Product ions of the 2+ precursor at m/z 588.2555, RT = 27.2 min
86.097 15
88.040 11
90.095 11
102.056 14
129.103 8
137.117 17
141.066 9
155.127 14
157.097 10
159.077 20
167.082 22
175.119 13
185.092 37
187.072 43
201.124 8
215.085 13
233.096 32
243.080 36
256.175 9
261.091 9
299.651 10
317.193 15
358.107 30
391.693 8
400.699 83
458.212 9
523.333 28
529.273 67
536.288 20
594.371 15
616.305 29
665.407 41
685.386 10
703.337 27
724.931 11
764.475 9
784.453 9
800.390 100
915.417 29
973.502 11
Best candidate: EMDPSSPDAAR, 99%
PTMs: none
Elemental formula: C46H74N14O20S
Precursor mass error: +3.4 ppm
Protein: Xylulose kinase (Dmel\CG3534, Q9VEQ0)
Measured neutral mass: 1174.496 Da
Stretches of unproven order: E1-M2, P7-D8
Peak annotations:
88.04 imm(D)
102.06 a1
157.10 PS-CO internal
159.08 DA-CO internal
167.08 PS-H2O internal
175.12 y1
185.09 PS internal
187.07 DA internal
233.10 a2
243.08 b2-H2O
261.09 b2
299.65 y6-H2O++
317.19 y3
358.11 b3-H2O
391.69 y8-H2O++
400.70 y8++
458.21 y9++
529.27 y5
616.31 y6
703.34 y7
800.39 y8
915.42 y9

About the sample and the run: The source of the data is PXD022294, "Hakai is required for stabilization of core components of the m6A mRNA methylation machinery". organism=Drosophila melanogaster. Experimental condition: strain: S2R+; material: cells; silac mix: Hakai knockdown (heavy) vs lacZ control knockdown (light), forward. The peptides come from proteins digested with trypsin. Fragmentation was carried out by HCD, with Q Exactive Plus as the instrument.